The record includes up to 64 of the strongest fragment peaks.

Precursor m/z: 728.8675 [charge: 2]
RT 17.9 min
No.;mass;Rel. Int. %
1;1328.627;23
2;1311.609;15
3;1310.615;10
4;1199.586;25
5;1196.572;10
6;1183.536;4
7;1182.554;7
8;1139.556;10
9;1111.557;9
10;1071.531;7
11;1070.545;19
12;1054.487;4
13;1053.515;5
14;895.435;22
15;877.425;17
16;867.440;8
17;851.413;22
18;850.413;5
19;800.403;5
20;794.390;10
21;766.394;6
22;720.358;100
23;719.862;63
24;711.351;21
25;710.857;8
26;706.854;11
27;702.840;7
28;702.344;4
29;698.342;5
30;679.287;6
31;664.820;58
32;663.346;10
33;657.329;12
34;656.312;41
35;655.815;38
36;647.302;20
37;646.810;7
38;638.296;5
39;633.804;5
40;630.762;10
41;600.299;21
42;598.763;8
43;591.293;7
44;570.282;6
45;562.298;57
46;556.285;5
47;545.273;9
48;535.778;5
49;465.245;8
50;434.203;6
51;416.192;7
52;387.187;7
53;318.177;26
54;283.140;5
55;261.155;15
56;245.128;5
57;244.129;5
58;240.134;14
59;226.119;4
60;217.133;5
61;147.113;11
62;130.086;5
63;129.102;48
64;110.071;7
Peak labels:
720.358: p-NH3 2+
719.862: p-H2O 2+
664.820: y12 2+
562.298: y5
129.102: y1-H2O
656.312: y12-NH3 2+
655.815: b12 2+
318.177: y3
1199.586: y11
1328.627: y12
895.435: b8
600.299: y11 2+
647.302: b12-NH3 2+
1070.545: y10
877.425: b8-H2O
1311.609: y12-NH3
261.155: y2
240.134: b2-H2O
657.329: b6
147.113: y1
1310.615: b12
663.346: y6
794.390: b7
1196.572: b11
1139.556: b10
545.273: y5-NH3
1111.557: a10
465.245: y4
867.440: a8
110.071: imm H
416.192: internal PFGN
591.293: y11-H2O 2+
387.187: b3
646.810: b12-H2O 2+
1182.554: y11-NH3
570.282: b10 2+
766.394: a7
800.403: y7
535.778: y10 2+
245.128: internal PF
130.086: y1-NH3
1053.515: y10-NH3
244.129: y2-NH3
217.133: internal PF-CO
Candidate: KEEGGRHTPFGNK
Certainty: 99%
PTMs: none
Error: -1.0 ppm
Backbone bonds with an ion: 10 of 12
Protein match: Elongation factor Tu (tuf, A0A2G9IHV0)
Organism: Prevotella intermedia
Observed mass: 1455.720 Da
Order taken from the database: G4-R6

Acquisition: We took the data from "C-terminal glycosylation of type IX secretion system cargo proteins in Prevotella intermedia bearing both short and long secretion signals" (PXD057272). Organism of origin: Prevotella intermedia ATCC 25611 = DSM 20706. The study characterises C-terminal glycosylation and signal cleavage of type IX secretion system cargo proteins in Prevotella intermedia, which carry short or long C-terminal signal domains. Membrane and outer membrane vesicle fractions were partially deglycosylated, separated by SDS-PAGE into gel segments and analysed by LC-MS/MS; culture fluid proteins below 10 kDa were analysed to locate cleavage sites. Sample conditions: strain: ATCC 25611; medium: brain-heart infusion and tryptic soy broth with hemin, vitamin K and cysteine; time: 24 h growth. Digest: trypsin. Acquired on Orbitrap Fusion Lumos.